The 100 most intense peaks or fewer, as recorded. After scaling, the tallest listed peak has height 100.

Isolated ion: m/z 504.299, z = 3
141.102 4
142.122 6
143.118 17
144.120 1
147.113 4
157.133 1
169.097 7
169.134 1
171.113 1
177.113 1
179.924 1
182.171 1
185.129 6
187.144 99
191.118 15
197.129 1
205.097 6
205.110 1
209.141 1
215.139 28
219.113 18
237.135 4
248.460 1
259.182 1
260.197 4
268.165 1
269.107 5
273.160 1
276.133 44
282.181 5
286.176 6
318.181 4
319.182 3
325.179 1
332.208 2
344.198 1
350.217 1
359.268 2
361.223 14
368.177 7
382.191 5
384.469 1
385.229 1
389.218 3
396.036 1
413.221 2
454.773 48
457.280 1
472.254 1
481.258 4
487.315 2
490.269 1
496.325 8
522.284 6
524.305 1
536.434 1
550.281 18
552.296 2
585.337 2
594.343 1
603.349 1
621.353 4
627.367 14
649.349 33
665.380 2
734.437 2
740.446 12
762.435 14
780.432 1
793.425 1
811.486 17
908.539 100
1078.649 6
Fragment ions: 147.113 is y1, 260.197 is y2, 359.268 is y3, 496.325 is y4, 627.367 is y5, 740.446 is y6, 811.486 is y7, 908.539 is y8, 454.773 is y8++, 1078.649 is y10, 215.139 is b2, 286.176 is b3, 490.269 is b5, 603.349 is b6, 197.129 is b2-H2O, 268.165 is b3-H2O, 472.254 is b5-H2O, 585.337 is b6-H2O, 187.144 is a2, 141.102 is int(PA-CO), 143.118 is int(GI-CO), 157.133 is int(LA-CO), 169.097 is int(PA), 171.113 is int(GI), 185.129 is int(LA), 191.118 is int(AF-CO), 205.097 is int(FG), 209.141 is int(HV-CO), 219.113 is int(AF), 237.135 is int(HV), 269.107 is int(MH), 276.133 is int(AFG), 282.181 is int(IPA), 318.181 is int(FGI), 350.217 is int(HVL), 368.177 is int(MHV), 382.191 is int(IMH), 389.218 is int(LAFG), 413.221 is int(PAIM), 481.258 is int(IMHV), 550.281 is int(PAIMH), 649.349 is int(PAIMHV), 144.120 is int(GI-CO) iso1
Call: TLAFGIPAIMHVLK (99%)
Bond coverage: 12 of 13; Precursor neutral mass: 1509.875 Da; Residues whose order the peaks leave open: T1-L2

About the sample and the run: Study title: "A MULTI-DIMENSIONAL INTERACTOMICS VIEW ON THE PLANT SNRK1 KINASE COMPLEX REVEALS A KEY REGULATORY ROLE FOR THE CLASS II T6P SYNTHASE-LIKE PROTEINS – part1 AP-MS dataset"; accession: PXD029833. Sample: Arabidopsis thaliana. The digest was prepared with trypsin.